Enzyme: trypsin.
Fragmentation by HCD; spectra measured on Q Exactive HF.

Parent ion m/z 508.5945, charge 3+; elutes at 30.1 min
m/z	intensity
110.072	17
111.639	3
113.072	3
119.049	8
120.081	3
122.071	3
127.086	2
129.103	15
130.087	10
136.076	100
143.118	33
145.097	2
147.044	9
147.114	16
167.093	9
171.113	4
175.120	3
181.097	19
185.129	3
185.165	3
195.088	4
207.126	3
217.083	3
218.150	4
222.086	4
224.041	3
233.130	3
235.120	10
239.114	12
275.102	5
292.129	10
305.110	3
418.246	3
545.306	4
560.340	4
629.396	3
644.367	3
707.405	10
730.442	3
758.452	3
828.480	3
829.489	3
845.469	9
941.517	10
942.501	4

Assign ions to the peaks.
| m/z | ion |
|---|---|
| 147.114 | y1 +K |
| 218.150 | y2 +A |
| 560.340 | y6 |
| 707.405 | y7 +F |
| 941.517 | y9 +PH |
| 292.129 | b2 +YQ |
| 129.103 | y1-18 |
| 130.087 | y1-17 |
| 275.102 | b2-17 |
| 143.118 | int(GI-28) |
| 171.113 | int(GI) |
| 207.126 | int(PH-28) |
| 235.120 | int(PH) |
| 110.072 | immonium H |
| 120.081 | immonium F |
| 136.076 | immonium Y |

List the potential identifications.
  YQYQPHFAGITAK	99%

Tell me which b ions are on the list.
b2.

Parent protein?
Uncharacterized protein (SMACR_12814, A0A8S8ZH27), residues 22 to 34.

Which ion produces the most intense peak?
The m/z 136.076 peak is immonium Y, meaning the immonium ion of tyrosine.